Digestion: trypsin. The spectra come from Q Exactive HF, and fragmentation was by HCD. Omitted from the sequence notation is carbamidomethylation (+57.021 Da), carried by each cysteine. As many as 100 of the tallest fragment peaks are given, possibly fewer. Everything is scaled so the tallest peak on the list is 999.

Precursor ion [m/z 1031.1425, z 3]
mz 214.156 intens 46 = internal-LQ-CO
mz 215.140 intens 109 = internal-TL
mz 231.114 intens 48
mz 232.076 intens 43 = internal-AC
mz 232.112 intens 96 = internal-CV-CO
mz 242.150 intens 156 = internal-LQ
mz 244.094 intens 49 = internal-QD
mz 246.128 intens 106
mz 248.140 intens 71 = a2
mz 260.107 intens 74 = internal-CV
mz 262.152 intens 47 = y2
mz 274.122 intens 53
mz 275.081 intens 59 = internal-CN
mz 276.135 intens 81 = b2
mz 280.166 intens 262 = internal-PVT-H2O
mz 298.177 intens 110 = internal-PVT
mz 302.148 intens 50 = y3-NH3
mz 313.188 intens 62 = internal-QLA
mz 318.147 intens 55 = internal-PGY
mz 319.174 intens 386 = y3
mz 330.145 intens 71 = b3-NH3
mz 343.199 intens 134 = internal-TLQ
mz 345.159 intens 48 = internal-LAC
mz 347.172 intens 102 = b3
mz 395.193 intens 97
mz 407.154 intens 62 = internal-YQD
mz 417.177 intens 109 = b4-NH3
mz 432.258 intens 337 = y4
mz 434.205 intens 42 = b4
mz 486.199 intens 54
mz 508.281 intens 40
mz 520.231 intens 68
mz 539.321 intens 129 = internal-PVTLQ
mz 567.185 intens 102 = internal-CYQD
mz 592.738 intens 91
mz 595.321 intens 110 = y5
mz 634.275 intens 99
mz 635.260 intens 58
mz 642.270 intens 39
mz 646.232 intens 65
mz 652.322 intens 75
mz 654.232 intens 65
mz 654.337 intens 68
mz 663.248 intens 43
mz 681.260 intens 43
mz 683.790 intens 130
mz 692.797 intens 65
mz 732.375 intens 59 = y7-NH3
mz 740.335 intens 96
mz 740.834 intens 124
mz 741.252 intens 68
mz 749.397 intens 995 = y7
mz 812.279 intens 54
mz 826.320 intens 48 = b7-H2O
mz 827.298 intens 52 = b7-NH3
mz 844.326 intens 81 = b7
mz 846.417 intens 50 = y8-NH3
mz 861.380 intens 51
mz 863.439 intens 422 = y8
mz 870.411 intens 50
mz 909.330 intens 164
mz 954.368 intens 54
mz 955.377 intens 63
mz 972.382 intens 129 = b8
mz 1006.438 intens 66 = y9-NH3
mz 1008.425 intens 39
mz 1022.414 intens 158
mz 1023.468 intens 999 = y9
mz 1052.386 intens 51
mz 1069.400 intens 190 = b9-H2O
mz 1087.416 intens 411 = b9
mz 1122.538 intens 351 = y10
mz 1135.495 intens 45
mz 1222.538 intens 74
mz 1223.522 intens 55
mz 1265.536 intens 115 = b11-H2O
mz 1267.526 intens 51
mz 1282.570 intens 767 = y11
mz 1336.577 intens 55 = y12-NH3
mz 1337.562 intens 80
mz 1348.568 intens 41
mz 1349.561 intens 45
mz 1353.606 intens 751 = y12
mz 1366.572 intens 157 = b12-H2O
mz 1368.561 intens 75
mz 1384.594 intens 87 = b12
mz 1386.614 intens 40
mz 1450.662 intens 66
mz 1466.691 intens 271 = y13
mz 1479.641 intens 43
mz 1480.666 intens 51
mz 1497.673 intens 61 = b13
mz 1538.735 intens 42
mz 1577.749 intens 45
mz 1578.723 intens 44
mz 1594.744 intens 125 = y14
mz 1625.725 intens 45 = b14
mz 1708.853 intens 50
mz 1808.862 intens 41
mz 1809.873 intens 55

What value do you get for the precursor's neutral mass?
In daltons, 3090.406, from (m/z − 1.00728) × 3.

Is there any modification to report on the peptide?
No, there is none to report.

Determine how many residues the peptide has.
Length: 27 residues.

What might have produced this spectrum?
1. QFASSCYQDPVTLQLACVCNPGYIGSR - 99%
Further peaks fit a co-eluting peptide: CICNSGYEVDSTGKNCVDINECVLNSLLCDNGQCR [z=4] - b2 274.122, y4 520.231, y5 634.275, y7 909.330, y8 1022.414, y9 1135.495, y10 1222.538